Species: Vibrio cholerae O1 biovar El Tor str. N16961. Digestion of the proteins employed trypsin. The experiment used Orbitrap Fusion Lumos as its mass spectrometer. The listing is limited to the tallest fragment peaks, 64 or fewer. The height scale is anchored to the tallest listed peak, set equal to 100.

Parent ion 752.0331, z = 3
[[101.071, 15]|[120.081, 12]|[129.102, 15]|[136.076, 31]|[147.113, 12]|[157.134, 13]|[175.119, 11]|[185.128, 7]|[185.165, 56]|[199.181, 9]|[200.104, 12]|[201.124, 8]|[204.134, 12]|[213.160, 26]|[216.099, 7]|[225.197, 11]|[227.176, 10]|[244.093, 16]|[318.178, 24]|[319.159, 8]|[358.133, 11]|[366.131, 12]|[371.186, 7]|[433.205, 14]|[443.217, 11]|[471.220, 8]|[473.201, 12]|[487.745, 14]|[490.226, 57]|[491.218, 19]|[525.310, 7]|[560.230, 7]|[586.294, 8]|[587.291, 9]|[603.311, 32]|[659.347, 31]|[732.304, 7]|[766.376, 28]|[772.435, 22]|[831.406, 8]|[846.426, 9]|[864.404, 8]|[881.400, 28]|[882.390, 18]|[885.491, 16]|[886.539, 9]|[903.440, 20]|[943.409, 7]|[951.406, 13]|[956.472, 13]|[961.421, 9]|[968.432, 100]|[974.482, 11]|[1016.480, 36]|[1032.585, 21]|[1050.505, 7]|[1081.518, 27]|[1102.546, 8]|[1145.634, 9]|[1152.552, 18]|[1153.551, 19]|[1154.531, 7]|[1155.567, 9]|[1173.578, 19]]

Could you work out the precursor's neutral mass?
The neutral mass is 2253.077 Da, from (m/z − 1.00728) × 3.

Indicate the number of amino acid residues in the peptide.
23 residues.

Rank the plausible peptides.
VIGTATSESGAQAISDYLGDNGK
Assignment confidence: confident

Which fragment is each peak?
y9 at 968.432 | y5 at 490.226 | a2 at 185.165 | y6 at 603.311 | imm. Y at 136.076 | y8 at 881.400 | y7 at 766.376 | y10 at 1081.518 | b2 at 213.160 | y3 at 318.178 | b10 at 903.440 | b13 at 1173.578 | y11+i at 1153.551 | y11 at 1152.552 | y1-H2O at 129.102 | imm. Q at 101.071 | y4 at 433.205 | b11-H2O at 956.472 | y9-NH3 at 951.406 | internal-AI-CO at 157.134 | internal-SDY at 366.131 | y5-NH3 at 473.201 | y2 at 204.134 | internal-AQ at 200.104 | y1 at 147.113 | b11 at 974.482 | b13-H2O at 1155.567 | b9 at 846.426 | b12 at 1102.546 | internal-IS at 201.124 | b6-H2O at 525.310 | internal-AI at 185.128 | internal-SGA at 216.099

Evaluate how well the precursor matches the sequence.
Theory gives m/z 752.0326; the error is then +0.6 ppm.

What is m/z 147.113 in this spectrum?
The peak at m/z 147.113 is the ion y1, which here means the last residue (K), charge 1+.

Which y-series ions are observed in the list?
y1, y2, y3, y4, y5, y6, y7, y8, y9, y10 and y11.